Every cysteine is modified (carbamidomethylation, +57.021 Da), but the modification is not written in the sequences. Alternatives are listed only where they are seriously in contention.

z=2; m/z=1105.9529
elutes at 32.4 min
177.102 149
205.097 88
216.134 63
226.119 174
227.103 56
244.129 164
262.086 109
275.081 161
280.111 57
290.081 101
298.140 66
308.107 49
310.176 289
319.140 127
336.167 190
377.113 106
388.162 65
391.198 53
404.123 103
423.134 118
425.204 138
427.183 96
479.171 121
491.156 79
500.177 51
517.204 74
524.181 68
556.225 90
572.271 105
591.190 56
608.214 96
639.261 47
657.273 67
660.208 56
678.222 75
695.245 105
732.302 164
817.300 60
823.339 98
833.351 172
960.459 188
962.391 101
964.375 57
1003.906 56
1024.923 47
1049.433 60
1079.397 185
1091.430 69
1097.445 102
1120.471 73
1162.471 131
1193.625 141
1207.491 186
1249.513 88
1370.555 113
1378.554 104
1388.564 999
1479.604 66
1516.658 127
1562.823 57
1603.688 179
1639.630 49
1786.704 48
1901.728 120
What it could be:
1. GFNCESKPEAEETCFDKY [0.99]
Elemental formula: C94H135N23O35S2 | Monoisotopic mass: 2209.8932 Da | Share of listed intensity explained: 79% | Bond coverage: 14 of 17 | Source protein: Fibronectin (FN1, P02751) | Location: 84-101 | Taxon: Homo sapiens | Cleavage: one end was not made by the enzyme | Order not shown by the fragments: G1-F2, P8-E9, K17-Y18
Fragment assignments:
y2 310.176
y3 425.204
y4 572.271
y5 732.302
y6 833.351
y7 962.391
y8 1091.430
y9 1162.471
y11 1388.564
y12 1516.658
y13 1603.688
y16²⁺ 1003.906
b2 205.097
b3 319.140
b4 479.171
b5 608.214
b6 695.245
b7 823.339
b9 1049.433
b10 1120.471
b11 1249.513
b12 1378.554
b13 1479.604
b14 1639.630
b15 1786.704
b16 1901.728
y11-H2O 1370.555
b5-NH3 591.190
b6-NH3 678.222
a2 177.102
precursor-NH3²⁺ 1097.445
int(SK) 216.134
int(PE) 227.103
int(DK) 244.129
int(TC) 262.086
int(NC) 275.081
int(CF-CO) 280.111
int(CE) 290.081
int(PEA) 298.140
int(CF) 308.107
int(CES) 377.113
int(FDK) 391.198
int(NCE) 404.123
int(CFD) 423.134
int(PEAE) 427.183
int(NCES) 491.156
int(TCFD) 524.181
int(PEAEE) 556.225
int(PEAEET) 657.273

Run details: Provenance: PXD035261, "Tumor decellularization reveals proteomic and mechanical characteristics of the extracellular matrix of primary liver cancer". The sample material stems from Homo sapiens. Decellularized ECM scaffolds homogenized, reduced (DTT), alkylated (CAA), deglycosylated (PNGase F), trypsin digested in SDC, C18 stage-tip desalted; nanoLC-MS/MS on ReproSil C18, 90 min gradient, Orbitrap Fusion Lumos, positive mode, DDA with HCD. Cleavage enzyme: trypsin. Instrument = Orbitrap Fusion Lumos; fragmentation = HCD.